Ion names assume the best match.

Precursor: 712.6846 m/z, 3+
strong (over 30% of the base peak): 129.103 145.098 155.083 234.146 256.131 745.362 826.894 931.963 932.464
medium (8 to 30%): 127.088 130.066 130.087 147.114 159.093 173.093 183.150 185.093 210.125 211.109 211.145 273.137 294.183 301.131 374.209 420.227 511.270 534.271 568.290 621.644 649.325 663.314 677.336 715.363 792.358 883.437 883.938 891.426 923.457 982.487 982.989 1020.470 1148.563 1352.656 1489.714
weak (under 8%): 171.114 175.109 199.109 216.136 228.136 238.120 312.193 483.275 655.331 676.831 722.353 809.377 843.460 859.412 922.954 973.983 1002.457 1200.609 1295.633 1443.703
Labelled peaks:
147.114,y1 +K
234.146,y2 +S
420.227,y3 +W
534.271,y4 +N
663.314,y5 +E
792.358,y6 +E
891.426,y7 +V
1020.470,y8 +E
1148.563,y9 +K
1295.633,y10 +F
1352.656,y11 +G
676.831,y11^2
1489.714,y12 +H
745.362,y12^2
826.894,y13^2 +Y
883.437,y14^2 +L
931.963,y15^2 +P
621.644,y15^3
982.487,y16^2 +T
655.331,y16^3
173.093,b2 +AT
129.103,y1-H2O
130.087,y1-NH3
216.136,y2-H2O
1002.457,y8-H2O
922.954,y15-H2O^2
923.457,y15-NH3^2
973.983,y16-NH3^2
155.083,b2-H2O
256.131,b3-H2O
145.098,a2
171.114,int(TP-CO)
183.150,int(PL-CO)
199.109,int(TP)
211.145,int(PL)
273.137,int(YH-CO)
294.183,int(TPL-H2O)
301.131,int(YH)
312.193,int(TPL)
374.209,int(PLY)
511.270,int(PLYH)
568.290,int(PLYHG)
715.363,int(PLYHGF)
159.093,imm. W
883.938,y14^2 M+1
932.464,y15^2 M+1
982.989,y16^2 M+1
Top candidate: ATTPLYHGFKEVEENWSK
Confidence in the match: very high
Could also be: none found
Modifications: none | Error: -0.2 ppm | Matched intensity: 87% | Bond coverage: 16 of 17 | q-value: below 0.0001 | Order not fixed by the main ion series: A1-T2

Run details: The proteins underwent trypsin digestion. Tandem mass spectra were obtained on Orbitrap Exploris 480 by means of HCD fragmentation.